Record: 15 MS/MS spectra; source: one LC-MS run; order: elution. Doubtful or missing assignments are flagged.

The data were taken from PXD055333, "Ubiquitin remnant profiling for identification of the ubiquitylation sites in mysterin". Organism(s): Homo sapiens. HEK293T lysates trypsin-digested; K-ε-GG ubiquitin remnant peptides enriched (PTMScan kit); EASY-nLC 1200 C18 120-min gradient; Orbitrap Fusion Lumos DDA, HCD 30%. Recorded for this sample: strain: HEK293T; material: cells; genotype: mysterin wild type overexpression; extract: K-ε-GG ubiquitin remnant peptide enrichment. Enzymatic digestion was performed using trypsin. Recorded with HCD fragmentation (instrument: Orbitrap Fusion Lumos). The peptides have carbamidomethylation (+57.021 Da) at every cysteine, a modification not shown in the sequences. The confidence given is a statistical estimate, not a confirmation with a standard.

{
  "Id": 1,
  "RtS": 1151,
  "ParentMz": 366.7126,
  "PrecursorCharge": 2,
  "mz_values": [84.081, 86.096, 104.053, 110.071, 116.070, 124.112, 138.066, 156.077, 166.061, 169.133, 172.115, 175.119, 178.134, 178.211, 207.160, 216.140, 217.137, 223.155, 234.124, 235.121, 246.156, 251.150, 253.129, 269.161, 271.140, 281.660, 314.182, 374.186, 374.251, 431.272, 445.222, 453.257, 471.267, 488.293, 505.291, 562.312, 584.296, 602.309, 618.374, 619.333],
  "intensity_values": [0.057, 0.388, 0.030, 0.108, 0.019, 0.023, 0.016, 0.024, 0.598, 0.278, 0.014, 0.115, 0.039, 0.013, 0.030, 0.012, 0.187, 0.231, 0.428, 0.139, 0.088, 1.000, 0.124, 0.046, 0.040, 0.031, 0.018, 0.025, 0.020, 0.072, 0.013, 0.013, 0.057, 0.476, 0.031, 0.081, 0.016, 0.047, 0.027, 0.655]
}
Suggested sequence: no reliable match

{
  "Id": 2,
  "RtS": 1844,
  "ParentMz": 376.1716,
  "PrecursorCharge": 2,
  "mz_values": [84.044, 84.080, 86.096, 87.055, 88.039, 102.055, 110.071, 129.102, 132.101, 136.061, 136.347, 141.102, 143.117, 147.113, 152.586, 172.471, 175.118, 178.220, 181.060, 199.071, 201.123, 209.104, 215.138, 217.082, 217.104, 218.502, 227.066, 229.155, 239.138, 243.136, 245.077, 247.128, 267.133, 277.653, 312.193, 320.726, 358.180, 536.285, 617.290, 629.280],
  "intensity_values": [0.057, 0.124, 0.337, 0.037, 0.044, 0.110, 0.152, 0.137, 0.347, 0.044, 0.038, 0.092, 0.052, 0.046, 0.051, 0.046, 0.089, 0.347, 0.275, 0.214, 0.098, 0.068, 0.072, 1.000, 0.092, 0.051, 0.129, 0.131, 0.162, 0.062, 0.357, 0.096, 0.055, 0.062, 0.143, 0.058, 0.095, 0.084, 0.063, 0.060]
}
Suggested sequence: unidentified

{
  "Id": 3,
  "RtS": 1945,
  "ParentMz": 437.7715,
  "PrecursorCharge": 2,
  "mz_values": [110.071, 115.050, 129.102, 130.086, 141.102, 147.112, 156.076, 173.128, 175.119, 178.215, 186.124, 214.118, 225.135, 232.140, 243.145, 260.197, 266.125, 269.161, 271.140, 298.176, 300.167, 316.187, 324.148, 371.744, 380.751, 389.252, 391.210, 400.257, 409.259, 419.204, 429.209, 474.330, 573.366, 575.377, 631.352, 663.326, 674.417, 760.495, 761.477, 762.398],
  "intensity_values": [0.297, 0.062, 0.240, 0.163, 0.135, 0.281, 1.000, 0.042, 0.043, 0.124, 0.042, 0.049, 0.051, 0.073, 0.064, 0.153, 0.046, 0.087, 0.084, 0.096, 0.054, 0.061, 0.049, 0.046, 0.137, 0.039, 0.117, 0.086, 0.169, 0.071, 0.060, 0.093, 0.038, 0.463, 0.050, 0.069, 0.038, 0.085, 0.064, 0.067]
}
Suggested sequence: GK(gg)TTLLK
Assignment confidence: fair
Alternatives: GK(gg)TTILK - speculative
These differ only by I and L, which have the same mass.
Explained peaks (first sequence):
* 575.377 = y(5)
* 147.112 = y(1)
* 129.102 = y(1)-18
* 409.259 = y(6)^2+
* 130.086 = y(1)-17
* 260.197 = y(2)
* 298.176 = int TTL-18
* 474.330 = y(4)
* 400.257 = y(6)-18^2+
* 316.187 = int TTL
* 300.167 = b(2)

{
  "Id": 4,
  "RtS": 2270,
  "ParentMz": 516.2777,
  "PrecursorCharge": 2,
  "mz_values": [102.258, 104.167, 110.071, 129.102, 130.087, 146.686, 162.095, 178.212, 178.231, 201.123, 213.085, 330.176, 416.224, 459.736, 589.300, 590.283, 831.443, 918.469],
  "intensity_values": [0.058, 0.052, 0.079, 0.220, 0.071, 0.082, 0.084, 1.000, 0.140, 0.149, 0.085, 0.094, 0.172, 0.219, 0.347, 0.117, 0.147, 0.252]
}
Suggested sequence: LSK(gg)ADVER
Assignment confidence: fair
Explained peaks:
* 589.300 = y(5)
* 918.469 = y(7)
* 459.736 = y(7)^2+
* 416.224 = y(6)^2+
* 201.123 = b(2)
* 831.443 = y(6)

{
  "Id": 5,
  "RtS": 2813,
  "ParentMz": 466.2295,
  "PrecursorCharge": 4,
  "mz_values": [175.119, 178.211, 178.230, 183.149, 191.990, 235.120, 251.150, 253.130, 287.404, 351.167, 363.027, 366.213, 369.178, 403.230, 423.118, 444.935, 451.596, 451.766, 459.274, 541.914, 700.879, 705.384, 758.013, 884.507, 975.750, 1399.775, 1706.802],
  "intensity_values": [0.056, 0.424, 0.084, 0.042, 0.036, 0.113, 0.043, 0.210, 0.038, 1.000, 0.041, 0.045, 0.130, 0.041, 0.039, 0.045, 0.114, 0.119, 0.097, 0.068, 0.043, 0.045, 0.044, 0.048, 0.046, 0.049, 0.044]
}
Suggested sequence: unassigned

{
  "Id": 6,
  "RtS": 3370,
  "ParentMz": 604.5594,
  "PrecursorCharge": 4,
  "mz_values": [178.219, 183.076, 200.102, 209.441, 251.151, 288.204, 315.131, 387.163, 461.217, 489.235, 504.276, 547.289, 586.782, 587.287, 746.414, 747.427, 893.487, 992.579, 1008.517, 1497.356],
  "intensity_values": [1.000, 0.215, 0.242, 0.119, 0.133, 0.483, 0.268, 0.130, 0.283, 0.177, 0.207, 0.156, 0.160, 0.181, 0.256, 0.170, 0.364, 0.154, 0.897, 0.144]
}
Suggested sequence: no reliable match

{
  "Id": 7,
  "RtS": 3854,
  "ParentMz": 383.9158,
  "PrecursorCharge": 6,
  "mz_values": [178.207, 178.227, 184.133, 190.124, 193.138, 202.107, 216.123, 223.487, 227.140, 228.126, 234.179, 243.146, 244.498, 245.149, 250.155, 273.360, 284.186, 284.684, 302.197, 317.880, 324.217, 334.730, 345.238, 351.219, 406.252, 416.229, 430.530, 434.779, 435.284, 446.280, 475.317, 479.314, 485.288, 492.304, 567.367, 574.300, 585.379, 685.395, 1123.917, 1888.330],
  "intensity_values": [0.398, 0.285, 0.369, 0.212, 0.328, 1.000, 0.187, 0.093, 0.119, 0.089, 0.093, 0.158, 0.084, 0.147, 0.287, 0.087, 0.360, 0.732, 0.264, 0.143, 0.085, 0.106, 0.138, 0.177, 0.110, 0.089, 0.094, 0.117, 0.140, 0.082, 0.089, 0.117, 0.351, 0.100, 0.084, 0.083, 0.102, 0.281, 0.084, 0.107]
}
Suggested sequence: no peptide assigned

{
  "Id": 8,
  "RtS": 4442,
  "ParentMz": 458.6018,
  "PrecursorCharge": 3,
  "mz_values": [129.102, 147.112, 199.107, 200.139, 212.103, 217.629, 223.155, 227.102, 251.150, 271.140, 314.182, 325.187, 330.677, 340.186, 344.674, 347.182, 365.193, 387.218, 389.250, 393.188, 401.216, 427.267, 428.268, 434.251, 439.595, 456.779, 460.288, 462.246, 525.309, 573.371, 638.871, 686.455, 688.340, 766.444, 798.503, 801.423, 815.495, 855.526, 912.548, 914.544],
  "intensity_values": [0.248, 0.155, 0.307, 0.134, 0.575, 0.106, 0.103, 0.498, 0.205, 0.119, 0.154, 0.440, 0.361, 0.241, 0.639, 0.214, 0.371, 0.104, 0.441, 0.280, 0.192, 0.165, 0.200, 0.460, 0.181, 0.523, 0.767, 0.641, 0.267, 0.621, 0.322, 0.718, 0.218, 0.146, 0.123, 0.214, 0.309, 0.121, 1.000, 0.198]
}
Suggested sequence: not identified

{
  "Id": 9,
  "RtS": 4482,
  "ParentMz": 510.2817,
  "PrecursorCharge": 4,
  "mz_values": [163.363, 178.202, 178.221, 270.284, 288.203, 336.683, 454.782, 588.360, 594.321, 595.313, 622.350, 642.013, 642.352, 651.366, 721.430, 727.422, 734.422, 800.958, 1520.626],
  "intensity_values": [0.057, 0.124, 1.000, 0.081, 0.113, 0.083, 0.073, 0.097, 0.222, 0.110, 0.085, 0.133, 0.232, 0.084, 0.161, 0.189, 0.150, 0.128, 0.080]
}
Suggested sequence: no peptide assigned

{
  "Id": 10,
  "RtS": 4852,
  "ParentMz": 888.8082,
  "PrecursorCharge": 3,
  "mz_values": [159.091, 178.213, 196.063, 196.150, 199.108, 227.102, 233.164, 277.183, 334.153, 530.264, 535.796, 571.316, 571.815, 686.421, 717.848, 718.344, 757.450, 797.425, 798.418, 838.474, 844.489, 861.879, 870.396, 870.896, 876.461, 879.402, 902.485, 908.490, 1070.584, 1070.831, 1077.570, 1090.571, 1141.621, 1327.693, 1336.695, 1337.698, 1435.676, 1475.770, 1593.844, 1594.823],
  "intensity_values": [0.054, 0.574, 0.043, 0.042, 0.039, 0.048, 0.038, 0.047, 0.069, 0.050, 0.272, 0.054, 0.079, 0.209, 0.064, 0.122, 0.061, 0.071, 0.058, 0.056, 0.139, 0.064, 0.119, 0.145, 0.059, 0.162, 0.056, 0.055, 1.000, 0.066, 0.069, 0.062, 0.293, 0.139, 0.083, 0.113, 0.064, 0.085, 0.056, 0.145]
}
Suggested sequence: unknown

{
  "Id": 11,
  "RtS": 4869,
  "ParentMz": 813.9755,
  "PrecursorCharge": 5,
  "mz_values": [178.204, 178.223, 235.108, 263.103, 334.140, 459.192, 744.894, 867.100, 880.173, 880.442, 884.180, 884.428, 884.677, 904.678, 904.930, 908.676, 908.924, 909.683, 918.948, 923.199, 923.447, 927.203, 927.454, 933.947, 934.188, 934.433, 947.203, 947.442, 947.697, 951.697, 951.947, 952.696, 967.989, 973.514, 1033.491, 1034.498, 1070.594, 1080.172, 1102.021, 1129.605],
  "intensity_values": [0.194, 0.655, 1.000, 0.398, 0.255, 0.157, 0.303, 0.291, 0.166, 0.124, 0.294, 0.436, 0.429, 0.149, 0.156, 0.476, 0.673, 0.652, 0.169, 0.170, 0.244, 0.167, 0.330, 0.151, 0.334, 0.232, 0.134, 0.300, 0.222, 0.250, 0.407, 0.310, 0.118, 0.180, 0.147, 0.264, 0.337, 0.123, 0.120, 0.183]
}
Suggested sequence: no confident match

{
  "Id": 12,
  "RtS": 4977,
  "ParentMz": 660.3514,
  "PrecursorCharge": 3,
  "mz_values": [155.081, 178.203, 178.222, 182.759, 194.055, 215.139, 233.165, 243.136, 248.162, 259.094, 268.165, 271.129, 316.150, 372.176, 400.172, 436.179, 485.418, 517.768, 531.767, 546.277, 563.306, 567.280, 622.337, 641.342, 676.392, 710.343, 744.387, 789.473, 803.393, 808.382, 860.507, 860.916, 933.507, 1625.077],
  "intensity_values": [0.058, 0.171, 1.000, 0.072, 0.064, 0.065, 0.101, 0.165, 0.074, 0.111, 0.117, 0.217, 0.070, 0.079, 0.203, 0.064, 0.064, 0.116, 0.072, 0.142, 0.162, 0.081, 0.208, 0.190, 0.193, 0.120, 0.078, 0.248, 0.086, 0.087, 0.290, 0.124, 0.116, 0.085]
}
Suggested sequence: unknown

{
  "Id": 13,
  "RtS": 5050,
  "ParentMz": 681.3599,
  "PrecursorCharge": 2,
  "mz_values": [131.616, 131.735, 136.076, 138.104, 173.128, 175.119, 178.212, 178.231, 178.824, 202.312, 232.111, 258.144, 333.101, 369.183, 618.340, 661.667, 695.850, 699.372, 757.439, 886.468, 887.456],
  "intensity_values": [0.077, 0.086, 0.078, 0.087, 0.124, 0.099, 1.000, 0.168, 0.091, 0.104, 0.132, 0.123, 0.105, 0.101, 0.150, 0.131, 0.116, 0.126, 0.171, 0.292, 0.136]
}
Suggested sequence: no reliable match

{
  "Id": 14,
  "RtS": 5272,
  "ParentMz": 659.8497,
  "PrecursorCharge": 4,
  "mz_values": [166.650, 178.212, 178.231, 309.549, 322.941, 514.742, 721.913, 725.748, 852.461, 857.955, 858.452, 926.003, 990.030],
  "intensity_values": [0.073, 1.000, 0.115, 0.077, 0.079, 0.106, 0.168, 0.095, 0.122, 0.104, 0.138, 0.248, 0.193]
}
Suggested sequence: QAFDPVQFNFNK(gg)IRPGEVLFR
Assignment confidence: tentative
Explained peaks:
* 926.003 = y(14)^2+
* 990.030 = y(15)^2+
* 721.913 = y(11)^2+
* 852.461 = y(13)^2+

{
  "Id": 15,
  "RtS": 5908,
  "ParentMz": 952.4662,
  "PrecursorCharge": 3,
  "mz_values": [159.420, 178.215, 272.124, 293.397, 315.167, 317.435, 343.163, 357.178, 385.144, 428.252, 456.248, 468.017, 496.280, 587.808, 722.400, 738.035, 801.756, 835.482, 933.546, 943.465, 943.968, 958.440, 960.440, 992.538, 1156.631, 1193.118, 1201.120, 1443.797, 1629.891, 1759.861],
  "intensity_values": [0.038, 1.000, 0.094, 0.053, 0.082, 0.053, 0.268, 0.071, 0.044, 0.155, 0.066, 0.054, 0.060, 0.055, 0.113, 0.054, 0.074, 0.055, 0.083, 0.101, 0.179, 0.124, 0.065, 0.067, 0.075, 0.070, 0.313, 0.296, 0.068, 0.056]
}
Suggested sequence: no confident match